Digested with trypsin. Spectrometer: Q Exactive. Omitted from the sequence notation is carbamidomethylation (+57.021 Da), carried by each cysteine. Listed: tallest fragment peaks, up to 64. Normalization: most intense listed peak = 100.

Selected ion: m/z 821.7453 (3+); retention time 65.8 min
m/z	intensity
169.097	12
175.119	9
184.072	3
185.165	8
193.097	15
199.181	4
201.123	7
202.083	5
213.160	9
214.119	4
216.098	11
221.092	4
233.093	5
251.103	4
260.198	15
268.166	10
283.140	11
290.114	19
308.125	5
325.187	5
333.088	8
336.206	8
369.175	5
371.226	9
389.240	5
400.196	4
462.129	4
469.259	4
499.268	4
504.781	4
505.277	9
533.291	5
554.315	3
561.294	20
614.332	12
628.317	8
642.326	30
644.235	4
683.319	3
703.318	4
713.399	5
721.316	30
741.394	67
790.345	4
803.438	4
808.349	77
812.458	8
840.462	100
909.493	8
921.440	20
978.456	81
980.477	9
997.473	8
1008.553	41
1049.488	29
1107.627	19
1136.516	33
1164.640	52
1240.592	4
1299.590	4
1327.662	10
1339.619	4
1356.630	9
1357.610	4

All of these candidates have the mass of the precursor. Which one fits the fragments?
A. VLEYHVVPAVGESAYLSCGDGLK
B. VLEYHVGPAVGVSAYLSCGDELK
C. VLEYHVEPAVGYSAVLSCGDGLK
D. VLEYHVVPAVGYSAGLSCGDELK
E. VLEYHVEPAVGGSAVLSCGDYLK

D (VLEYHVVPAVGYSAGLSCGDELK). For the b and y ions, the match counts are 13 for A, 11 for B, 4 for C, 22 for D and 4 for E.

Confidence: 0.99
Fragment assignments: int(PA) 169.097, a2 185.165, int(GY-CO) 193.097, int(LS) 201.123, b2 213.160, int(SAG) 216.098, int(GY) 221.092, int(YS-H2O) 233.093, int(YS) 251.103, y2 260.198, int(VPA) 268.166, int(GYS-H2O) 290.114, int(GYS) 308.125, int(PAVG) 325.187, int(CGD) 333.088, int(HVV) 336.206, y3-H2O 371.226, y3 389.240, int(YHV) 400.196, int(CGDE) 462.129, b8++ 469.259, int(YHVV) 499.268, b9++ 504.781, b10++ 554.315, y5 561.294, a5 614.332, b5 642.326, y6-H2O 703.318, a6 713.399, y6 721.316, b6 741.394, y7-H2O 790.345, y7 808.349, b7 840.462, y8 921.440, y9 978.456, b19++ 980.477, b9 1008.553, y10 1049.488, b10 1107.627, y11 1136.516, b11 1164.640, y12 1299.590, y13 1356.630